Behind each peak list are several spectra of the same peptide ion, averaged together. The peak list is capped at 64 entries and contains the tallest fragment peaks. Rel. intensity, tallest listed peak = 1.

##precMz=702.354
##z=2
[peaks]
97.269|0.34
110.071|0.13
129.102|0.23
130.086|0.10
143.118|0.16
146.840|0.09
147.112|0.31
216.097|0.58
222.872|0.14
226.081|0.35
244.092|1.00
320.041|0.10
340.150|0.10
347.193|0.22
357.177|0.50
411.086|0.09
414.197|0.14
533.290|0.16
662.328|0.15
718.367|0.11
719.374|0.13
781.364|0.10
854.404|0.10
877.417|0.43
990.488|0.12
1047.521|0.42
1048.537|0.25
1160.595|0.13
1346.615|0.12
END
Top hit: NELGLSQESVAD[Methyl]K [99%]
Modified residues: methylation on D12 | Chemical formula: C58H98N16O24 | Calculated monoisotopic mass: 1402.6940 Da | Explained intensity: 78% | Bond coverage: 8 of 12 | Stretches of unproven order: N1-E2, S6-Q7, S9-V10, A11-D12
Ions assigned: 129.10 is y1-H2O, 130.09 is y1-NH3, 147.11 is y1, 216.10 is a2, 226.08 is b2-H2O, 244.09 is b2, 340.15 is b3-NH3, 347.19 is y3, 357.18 is b3, 414.20 is b4, 533.29 is y5, 662.33 is y6, 854.40 is b8-NH3, 877.42 is y8, 990.49 is y9, 1047.52 is y10, 1048.54 is y10 iso1, 1160.60 is y11

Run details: Sample from Escherichia coli. Fragmentation method: HCD.